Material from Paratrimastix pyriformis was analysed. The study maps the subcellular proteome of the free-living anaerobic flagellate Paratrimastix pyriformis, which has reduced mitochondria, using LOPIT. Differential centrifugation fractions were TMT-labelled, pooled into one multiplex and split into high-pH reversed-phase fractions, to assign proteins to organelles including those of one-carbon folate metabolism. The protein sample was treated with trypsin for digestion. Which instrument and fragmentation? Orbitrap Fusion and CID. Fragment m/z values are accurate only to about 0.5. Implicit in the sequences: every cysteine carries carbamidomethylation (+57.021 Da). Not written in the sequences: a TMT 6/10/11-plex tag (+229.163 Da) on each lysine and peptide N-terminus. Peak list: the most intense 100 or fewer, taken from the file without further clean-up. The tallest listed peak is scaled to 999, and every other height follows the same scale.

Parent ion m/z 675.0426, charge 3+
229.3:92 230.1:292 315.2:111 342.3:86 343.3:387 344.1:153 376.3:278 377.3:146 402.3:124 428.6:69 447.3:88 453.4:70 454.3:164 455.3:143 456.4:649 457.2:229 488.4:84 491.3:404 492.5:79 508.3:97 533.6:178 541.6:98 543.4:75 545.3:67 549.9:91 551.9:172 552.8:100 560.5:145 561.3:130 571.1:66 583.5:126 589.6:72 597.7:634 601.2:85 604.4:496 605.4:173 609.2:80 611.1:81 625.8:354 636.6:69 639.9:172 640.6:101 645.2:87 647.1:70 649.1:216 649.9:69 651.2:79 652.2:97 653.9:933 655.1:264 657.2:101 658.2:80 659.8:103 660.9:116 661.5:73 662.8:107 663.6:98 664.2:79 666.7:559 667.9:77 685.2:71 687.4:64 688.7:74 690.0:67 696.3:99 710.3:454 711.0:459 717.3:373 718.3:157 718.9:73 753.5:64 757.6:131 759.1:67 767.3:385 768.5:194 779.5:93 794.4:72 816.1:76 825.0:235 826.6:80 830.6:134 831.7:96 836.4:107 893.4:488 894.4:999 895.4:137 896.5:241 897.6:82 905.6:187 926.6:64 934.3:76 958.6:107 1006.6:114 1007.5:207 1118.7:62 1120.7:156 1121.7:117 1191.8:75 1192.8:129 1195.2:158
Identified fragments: 376.3 [y1]; 453.4 [b5^2]; 491.3 [y2]; 492.5 [y2 M+1]; 508.3 [b2]; 533.6 [b6^2]; 597.7 [b7^2]; 604.4 [y3]; 605.4 [y3 M+1]; 653.9 [b8^2]; 685.2 [y9^2]; 710.3 [b9^2]; 717.3 [y4]; 718.3 [y4 M+1]; 767.3 [b10^2]; 830.6 [y5]; 958.6 [y6]; 1118.7 [y7]
Proposed peptide: YDFLHCQLLIDK
Assignment confidence: 99%
Chemical formula: C88[13C]8H149N19[15N]2O24S; Calculated mass: 2022.1014 Da; Precursor mass error: +2.2 ppm; Backbone bonds with an ion: 9 of 11; Protein's organism: Paratrimastix pyriformis